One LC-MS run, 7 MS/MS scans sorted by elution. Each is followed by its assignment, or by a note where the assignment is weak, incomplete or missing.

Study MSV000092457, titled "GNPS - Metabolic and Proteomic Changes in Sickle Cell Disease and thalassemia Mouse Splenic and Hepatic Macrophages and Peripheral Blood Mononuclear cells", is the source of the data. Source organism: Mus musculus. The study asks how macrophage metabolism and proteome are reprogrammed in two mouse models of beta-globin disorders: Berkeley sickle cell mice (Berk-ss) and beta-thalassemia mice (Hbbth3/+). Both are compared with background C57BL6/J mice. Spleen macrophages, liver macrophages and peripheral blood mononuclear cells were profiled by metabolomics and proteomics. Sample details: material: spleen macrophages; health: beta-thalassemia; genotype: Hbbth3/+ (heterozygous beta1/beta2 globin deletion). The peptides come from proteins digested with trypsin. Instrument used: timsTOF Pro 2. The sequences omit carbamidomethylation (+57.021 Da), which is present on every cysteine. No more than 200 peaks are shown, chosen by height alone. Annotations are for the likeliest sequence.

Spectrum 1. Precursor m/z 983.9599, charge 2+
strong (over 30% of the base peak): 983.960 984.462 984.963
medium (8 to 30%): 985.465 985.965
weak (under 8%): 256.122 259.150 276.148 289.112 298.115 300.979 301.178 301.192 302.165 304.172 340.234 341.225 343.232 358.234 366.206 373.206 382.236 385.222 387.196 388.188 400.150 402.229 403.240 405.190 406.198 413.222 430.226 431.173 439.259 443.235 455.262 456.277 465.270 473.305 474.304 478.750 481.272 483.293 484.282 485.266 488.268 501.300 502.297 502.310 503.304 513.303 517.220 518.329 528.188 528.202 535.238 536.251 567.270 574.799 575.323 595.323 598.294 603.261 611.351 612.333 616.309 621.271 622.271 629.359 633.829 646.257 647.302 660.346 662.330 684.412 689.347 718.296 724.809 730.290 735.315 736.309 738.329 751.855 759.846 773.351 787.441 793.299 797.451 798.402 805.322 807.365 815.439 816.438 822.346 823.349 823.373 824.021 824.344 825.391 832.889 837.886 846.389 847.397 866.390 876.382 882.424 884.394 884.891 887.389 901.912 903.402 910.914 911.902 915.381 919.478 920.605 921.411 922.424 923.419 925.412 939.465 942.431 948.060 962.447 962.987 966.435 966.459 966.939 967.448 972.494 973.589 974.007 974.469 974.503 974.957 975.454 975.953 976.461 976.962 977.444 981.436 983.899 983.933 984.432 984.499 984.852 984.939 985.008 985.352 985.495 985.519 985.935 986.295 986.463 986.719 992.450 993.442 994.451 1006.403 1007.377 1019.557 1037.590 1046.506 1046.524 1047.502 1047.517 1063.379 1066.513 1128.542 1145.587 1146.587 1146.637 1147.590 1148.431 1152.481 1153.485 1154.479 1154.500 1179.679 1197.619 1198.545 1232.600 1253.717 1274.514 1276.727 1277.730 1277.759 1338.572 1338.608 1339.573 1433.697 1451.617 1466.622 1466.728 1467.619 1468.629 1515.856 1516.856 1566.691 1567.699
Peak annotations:
| m/z | ion |
|---|---|
| 405.190 | y3 |
| 621.271 | y5 |
| 735.315 | y6 |
| 822.346 | y7 |
| 921.411 | y8 |
| 992.450 | y9 |
| 1152.481 | y10 |
| 1338.572 | y11 |
| 1466.622 | y12 |
| 884.394 | y15^2 |
| 301.192 | b3 |
| 402.229 | b4 |
| 501.300 | b5 |
| 629.359 | b6 |
| 815.439 | b7 |
| 975.454 | b8 |
| 1046.506 | b9 |
| 1145.587 | b10 |
| 1232.600 | b11 |
| 1433.697 | b13 |
| 846.389 | b15^2 |
| 910.914 | b16^2 |
| 517.220 | y4-17 |
| 603.261 | y5-18 |
| 718.296 | y6-17 |
| 805.322 | y7-17 |
| 903.402 | y8-18 |
| 724.809 | y12-18^2 |
| 483.293 | b5-18 |
| 484.282 | b5-17 |
| 611.351 | b6-18 |
| 612.333 | b6-17 |
| 798.402 | b7-17 |
| 1128.542 | b10-17 |
| 773.351 | b14-17^2 |
| 837.886 | b15-17^2 |
| 901.912 | b16-18^2 |
| 473.305 | a5 |
| 787.441 | a7 |
| 974.957 | parent-18^2 |
| 983.960 | parent^2 |
| 289.112 | internal-SNS |
| 373.206 | internal-ATTV |
| 430.226 | internal-TTVQ |
| 474.304 | a5 M+1 |
| 622.271 | y5 M+1 |
| 816.438 | b7 M+1 |
| 823.349 | y7 M+1 |
| 884.891 | y15^2 M+1 |
| 976.461 | b8 M+1 |
| 984.462 | parent^2 M+1 |
| 1047.502 | b9 M+1 |
| 1047.517 | b9 M+1 |
| 1146.587 | b10 M+1 |
| 1147.590 | b10 M+2 |
| 1153.485 | y10 M+1 |
| 1154.479 | y10 M+2 |
| 1339.573 | y11 M+1 |
| 1467.619 | y12 M+1 |
Sequences that fit:
  KATTVQWCAVSNSEEEK 99%
Theoretical neutral mass: 1965.9102 Da; Precursor error: -2.5 ppm; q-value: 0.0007; Residues the ladder does not order: K1-A2

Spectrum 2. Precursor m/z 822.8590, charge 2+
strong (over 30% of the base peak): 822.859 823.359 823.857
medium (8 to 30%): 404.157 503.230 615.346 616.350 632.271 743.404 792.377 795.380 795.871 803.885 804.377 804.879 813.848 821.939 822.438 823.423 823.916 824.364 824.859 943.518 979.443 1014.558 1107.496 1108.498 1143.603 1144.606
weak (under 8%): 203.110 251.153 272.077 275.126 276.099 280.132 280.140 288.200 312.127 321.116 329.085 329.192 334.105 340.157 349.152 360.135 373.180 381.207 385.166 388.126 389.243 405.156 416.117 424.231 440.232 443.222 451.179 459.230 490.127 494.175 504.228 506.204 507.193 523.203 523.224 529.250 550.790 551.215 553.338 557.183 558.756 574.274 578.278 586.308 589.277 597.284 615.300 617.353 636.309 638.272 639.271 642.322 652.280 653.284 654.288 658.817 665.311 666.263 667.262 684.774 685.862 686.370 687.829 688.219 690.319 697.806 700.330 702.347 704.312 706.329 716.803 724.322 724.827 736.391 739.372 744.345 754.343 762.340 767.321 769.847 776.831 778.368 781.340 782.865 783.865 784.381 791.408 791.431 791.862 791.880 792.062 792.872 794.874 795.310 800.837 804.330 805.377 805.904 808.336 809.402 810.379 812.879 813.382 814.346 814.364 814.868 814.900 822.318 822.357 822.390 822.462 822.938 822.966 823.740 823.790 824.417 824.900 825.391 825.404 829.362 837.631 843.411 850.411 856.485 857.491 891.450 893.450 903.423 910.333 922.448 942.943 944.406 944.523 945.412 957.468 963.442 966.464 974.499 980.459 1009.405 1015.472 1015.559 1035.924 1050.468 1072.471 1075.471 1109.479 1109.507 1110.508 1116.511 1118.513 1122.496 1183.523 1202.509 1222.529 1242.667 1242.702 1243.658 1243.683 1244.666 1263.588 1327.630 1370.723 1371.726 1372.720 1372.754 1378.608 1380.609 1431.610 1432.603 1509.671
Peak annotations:
| m/z | ion |
|---|---|
| 523.224 | y4 |
| 636.309 | y5 |
| 850.411 | y7 |
| 979.443 | y8 |
| 1116.511 | y9 |
| 558.756 | y9^2 |
| 615.300 | y10^2 |
| 658.817 | y11^2 |
| 329.085 | b3 |
| 416.117 | b4 |
| 666.263 | b6 |
| 795.310 | b7 |
| 910.333 | b8 |
| 1009.405 | b9 |
| 1122.496 | b10 |
| 506.204 | y4-17 |
| 388.126 | a4 |
| 638.272 | a6 |
| 813.848 | parent-18^2 |
| 822.859 | parent^2 |
| 667.262 | b6 M+1 |
| 814.346 | parent-18^2 M+1 |
| 823.359 | parent^2 M+1 |
Sequences that fit:
  CQ(-nh3)GSLHEDVICTSR 40%

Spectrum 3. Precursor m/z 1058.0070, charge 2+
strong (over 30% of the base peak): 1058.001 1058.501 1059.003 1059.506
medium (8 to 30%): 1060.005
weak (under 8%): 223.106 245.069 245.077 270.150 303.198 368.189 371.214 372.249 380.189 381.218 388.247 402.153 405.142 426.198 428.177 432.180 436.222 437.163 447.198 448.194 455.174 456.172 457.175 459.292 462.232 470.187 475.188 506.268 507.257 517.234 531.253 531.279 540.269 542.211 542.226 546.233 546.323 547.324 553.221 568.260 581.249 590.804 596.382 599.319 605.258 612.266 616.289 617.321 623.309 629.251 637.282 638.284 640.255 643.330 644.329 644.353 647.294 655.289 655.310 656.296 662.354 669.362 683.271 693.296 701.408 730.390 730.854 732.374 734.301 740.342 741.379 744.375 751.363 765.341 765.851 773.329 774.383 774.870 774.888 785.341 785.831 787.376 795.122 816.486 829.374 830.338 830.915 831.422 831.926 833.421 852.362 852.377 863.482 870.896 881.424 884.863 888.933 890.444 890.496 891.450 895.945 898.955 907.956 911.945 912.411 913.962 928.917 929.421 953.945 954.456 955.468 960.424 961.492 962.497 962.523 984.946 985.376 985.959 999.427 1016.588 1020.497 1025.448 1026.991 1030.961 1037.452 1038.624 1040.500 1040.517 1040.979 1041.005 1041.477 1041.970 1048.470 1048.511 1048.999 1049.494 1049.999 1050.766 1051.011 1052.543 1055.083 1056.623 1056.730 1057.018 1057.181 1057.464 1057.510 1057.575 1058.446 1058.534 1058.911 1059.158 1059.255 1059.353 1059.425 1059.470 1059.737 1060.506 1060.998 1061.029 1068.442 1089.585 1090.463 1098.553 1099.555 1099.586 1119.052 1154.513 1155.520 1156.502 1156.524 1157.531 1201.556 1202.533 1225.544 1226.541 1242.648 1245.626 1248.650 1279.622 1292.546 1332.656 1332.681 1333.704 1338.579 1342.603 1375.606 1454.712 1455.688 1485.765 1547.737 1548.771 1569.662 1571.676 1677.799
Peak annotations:
| m/z | ion |
|---|---|
| 388.247 | y3 |
| 459.292 | y4 |
| 546.323 | y5 |
| 890.444 | y8 |
| 961.492 | y9 |
| 1098.553 | y10 |
| 1245.626 | y11 |
| 623.309 | y11^2 |
| 1332.656 | y12 |
| 730.854 | y13^2 |
| 1547.737 | y14 |
| 774.383 | y14^2 |
| 830.915 | y15^2 |
| 455.174 | b4 |
| 568.260 | b5 |
| 655.289 | b6 |
| 1154.513 | b10 |
| 1225.544 | b11 |
| 1569.662 | b14 |
| 785.341 | b14^2 |
| 984.946 | b18^2 |
| 643.330 | y6-18 |
| 644.329 | y6-17 |
| 437.163 | b4-18 |
| 637.282 | b6-18 |
| 765.341 | b7-18 |
| 852.377 | b8-18 |
| 999.427 | b9-18 |
| 540.269 | a5 |
| 1048.999 | parent-18^2 |
| 1058.001 | parent^2 |
| 547.324 | y5 M+1 |
| 638.284 | b6-18 M+1 |
| 774.888 | y14^2 M+1 |
| 831.422 | y15^2 M+1 |
| 831.926 | y15^2 M+2 |
| 891.450 | y8 M+1 |
| 962.497 | y9 M+1 |
| 1049.494 | parent-18^2 M+1 |
| 1049.999 | parent-18^2 M+2 |
| 1058.501 | parent^2 M+1 |
| 1059.003 | parent^2 M+2 |
| 1099.555 | y10 M+1 |
| 1155.520 | b10 M+1 |
| 1156.524 | b10 M+2 |
| 1157.531 | b10 M+3 |
| 1226.541 | b11 M+1 |
Sequences that fit:
  (pyro)-EVDELSQSFHATQDSAQLK 75%

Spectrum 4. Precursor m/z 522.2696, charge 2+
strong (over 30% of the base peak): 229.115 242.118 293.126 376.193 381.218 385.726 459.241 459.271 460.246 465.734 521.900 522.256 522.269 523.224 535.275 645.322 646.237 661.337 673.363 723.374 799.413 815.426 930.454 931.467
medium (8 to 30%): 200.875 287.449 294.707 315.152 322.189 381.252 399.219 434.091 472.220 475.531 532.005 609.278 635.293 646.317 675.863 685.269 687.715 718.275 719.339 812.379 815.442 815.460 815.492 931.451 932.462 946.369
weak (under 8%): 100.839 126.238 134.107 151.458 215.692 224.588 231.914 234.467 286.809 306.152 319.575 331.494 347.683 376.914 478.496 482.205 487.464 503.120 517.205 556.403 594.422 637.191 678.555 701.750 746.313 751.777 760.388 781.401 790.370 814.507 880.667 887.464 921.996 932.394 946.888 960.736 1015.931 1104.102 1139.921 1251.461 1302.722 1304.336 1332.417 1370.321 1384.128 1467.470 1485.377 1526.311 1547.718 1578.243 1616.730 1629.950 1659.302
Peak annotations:
| m/z | ion |
|---|---|
| 322.189 | y2 |
| 459.241 | y3 |
| 645.322 | y4 |
| 815.426 | y6 |
| 930.454 | y7 |
| 465.734 | y7^2 |
| 229.115 | b2 |
| 399.219 | b4 |
| 381.218 | b4-18 |
| 522.269 | parent^2 |
| 931.451 | y7 M+1 |
| 932.462 | y7 M+2 |
Sequences that fit:
  LDGLWHFR 95%
Theoretical neutral mass: 1042.5348 Da; Precursor error: -9.8 ppm; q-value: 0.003; Residues the ladder does not order: G3-L4, F7-R8

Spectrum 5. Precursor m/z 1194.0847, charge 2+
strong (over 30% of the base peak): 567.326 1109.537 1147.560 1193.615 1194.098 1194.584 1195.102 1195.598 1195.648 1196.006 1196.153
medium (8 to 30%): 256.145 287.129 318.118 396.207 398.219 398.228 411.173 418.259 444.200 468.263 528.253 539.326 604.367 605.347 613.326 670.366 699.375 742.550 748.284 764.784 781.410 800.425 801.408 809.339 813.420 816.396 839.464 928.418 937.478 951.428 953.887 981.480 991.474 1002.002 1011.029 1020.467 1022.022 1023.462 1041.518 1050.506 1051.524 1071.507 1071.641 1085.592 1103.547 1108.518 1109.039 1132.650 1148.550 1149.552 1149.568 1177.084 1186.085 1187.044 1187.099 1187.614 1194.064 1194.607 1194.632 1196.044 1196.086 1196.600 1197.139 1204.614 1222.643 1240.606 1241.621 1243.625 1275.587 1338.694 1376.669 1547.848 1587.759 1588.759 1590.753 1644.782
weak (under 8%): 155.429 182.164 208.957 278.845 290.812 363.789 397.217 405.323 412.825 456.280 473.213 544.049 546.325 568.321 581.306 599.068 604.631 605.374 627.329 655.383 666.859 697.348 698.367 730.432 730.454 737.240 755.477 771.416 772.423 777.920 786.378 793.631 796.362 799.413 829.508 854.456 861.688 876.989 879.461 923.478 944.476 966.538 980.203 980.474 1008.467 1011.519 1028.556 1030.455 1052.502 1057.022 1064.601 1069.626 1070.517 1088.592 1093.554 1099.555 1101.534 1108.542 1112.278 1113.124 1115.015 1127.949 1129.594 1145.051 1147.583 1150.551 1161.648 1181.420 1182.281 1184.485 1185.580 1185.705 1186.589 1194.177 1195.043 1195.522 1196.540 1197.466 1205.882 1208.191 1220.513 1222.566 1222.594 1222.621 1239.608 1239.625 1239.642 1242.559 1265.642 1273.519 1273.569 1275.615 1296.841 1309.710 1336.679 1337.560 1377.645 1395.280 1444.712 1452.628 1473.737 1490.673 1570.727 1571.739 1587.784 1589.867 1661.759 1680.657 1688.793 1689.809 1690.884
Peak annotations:
| m/z | ion |
|---|---|
| 1050.506 | y8 |
| 1147.560 | y9 |
| 1275.615 | y10 |
| 1376.669 | y11 |
| 1587.759 | y13 |
| 1688.793 | y14 |
| 1108.542 | y18^2 |
| 567.326 | b5 |
| 698.367 | b6 |
| 799.413 | b7 |
| 1239.625 | b11 |
| 1336.679 | b12 |
| 318.118 | y2-17 |
| 1570.727 | y13-17 |
| 781.410 | b7-18 |
| 1093.554 | b10-18 |
| 1222.594 | b11-17 |
| 699.375 | b6 M+1 |
| 1109.039 | y18^2 M+1 |
| 1571.739 | y13-17 M+1 |
| 1588.759 | y13 M+1 |
| 1689.809 | y14 M+1 |
Sequences that fit:
  VAPWIMTPNTQPPQEVYVCR isolated at M+1 85%
Theoretical neutral mass: 2385.1610 Da; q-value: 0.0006; Residues the ladder does not order: V1-A2, P3-I5, P8-N9, P13-R20

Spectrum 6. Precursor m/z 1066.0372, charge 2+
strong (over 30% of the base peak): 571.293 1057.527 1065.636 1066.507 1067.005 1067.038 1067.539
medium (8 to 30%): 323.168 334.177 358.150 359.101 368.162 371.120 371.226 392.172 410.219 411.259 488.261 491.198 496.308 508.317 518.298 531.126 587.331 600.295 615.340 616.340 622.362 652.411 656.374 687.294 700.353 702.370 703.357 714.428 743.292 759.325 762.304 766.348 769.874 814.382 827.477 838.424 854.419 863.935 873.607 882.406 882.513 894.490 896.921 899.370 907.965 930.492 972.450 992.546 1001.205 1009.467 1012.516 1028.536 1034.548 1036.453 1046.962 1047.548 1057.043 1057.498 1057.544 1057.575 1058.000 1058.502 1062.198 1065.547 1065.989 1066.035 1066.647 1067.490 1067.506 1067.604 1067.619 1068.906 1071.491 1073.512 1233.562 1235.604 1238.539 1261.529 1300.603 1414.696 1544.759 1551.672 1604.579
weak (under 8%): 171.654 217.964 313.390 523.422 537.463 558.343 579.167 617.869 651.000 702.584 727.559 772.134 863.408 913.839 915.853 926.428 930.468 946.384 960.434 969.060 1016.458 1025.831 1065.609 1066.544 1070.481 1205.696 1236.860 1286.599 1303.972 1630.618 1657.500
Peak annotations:
| m/z | ion |
|---|---|
| 1544.759 | y14 |
| 1057.575 | b10 |
| 1057.043 | parent-18^2 |
| 1057.527 | parent-17^2 |
| 1066.035 | parent^2 |
| 1057.544 | parent-18^2 M+1 |
| 1066.544 | parent^2 M+1 |
Sequences that fit:
  KDFPVLGSGRETSVPPECR 25%
  QM(ox)VVLEDELQNISPEELK isolated at M+1 15%

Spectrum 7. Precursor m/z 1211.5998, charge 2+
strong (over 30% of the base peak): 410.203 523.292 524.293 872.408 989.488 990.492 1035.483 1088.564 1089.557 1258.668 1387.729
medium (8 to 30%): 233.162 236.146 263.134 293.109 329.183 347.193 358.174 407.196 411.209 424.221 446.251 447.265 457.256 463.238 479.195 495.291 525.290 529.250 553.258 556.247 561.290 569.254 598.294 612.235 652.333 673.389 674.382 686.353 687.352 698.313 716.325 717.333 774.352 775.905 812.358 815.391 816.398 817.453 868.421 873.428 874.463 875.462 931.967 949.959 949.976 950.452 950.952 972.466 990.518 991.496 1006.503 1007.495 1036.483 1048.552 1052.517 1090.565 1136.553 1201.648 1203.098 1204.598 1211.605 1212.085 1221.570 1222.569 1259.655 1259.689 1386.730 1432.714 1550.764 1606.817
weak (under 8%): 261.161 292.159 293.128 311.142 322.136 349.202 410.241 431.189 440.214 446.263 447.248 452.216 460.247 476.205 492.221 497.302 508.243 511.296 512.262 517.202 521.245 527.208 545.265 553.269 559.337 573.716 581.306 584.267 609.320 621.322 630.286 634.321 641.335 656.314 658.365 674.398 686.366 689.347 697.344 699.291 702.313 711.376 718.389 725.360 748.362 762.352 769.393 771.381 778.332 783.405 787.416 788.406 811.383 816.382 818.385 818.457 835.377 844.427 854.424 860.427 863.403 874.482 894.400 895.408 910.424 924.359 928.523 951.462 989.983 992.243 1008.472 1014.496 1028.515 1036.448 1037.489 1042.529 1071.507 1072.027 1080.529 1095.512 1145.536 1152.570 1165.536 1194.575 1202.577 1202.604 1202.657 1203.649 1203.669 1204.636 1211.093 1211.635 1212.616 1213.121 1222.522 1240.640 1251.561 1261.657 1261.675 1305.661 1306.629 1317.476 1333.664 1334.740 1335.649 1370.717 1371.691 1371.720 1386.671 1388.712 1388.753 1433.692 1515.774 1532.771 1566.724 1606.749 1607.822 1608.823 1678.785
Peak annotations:
| m/z | ion |
|---|---|
| 347.193 | y3 |
| 446.263 | y4 |
| 559.337 | y5 |
| 673.389 | y6 |
| 817.453 | y8 |
| 874.463 | y9 |
| 989.488 | y10 |
| 1088.564 | y11 |
| 1201.648 | y12 |
| 1258.668 | y13 |
| 1386.730 | y14 |
| 1606.817 | y16 |
| 868.421 | y17^2 |
| 949.959 | y18^2 |
| 1006.503 | y19^2 |
| 263.134 | b2 |
| 410.203 | b3 |
| 523.292 | b4 |
| 686.353 | b5 |
| 815.391 | b6 |
| 872.408 | b7 |
| 1035.483 | b8 |
| 1333.664 | b11 |
| 1432.714 | b12 |
| 329.183 | y3-18 |
| 972.466 | y10-17 |
| 1240.640 | y13-18 |
| 621.322 | y13-17^2 |
| 1532.771 | y15-17 |
| 1071.507 | y20-17^2 |
| 1152.570 | y21-18^2 |
| 854.424 | b7-18 |
| 1145.536 | b9-18 |
| 658.365 | a5 |
| 844.427 | a7 |
| 1202.577 | parent-17^2 |
| 261.161 | internal-FI |
| 424.221 | internal-YFI |
| 553.269 | internal-FIYE |
| 411.209 | b3 M+1 |
| 524.293 | b4 M+1 |
| 674.398 | y6 M+1 |
| 687.352 | b5 M+1 |
| 816.398 | b6 M+1 |
| 818.457 | y8 M+1 |
| 875.462 | y9 M+1 |
| 950.452 | y18^2 M+1 |
| 950.952 | y18^2 M+2 |
| 951.462 | y18^2 M+3 |
| 990.492 | y10 M+1 |
| 991.496 | y10 M+2 |
| 1036.483 | b8 M+1 |
| 1037.489 | b8 M+2 |
| 1202.657 | y12 M+1 |
| 1203.669 | y12 M+2 |
| 1387.729 | y14 M+1 |
| 1607.822 | y16 M+1 |
| 1608.823 | y16 M+2 |
Sequences that fit:
  VYFIYEGYQGLVDGGSNIVEAK isolated at M+1 90%
Theoretical neutral mass: 2420.1900 Da; Residues the ladder does not order: V1-Y2, G15-S16, E20-K22